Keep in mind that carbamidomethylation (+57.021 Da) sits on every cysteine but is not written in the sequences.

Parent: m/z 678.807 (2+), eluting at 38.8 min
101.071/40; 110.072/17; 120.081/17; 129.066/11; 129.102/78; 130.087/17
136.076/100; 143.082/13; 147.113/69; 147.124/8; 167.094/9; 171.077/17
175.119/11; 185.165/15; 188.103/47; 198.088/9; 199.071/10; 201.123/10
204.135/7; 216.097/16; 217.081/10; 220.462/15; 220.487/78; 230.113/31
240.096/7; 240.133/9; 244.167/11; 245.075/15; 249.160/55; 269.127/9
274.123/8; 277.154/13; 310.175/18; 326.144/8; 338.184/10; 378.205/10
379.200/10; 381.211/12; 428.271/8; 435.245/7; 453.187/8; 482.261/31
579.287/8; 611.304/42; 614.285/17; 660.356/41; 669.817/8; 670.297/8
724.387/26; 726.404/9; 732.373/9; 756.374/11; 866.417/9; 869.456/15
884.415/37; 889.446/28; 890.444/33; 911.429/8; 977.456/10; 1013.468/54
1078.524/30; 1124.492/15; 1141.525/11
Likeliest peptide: NTQECIETAYK
Est. probability: 0.99
Elemental formula: C56H89N15O22S | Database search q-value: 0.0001 | Protein match: glycerol kinase (Dmel\CG8298, Q7JY99) | Location: 63-73 | Precursor neutral mass: 1355.599 Da | Residues whose order the peaks leave open: N1-T2
Identified fragments:
147.113 → y1
310.175 → y2
381.211 → y3
482.261 → y4
611.304 → y5
724.387 → y6
884.415 → y7
1013.468 → y8
1141.525 → y9
216.097 → b2
129.102 → y1-H2O
130.087 → y1-NH3
866.417 → y7-H2O
1124.492 → y9-NH3
198.088 → b2-H2O
199.071 → b2-NH3
326.144 → b3-H2O
188.103 → a2
669.817 → parent-H2O(2+)
670.297 → parent-NH3(2+)
230.113 → internal TQ
274.123 → internal CI
101.071 → immonium Q
136.076 → immonium Y

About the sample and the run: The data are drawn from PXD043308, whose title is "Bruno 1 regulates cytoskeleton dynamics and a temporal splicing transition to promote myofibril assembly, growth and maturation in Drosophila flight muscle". The sample was taken from Drosophila melanogaster. The sample: material: flight muscle. The peptides result from digestion with trypsin. Run on Q Exactive HF, fragmented with HCD.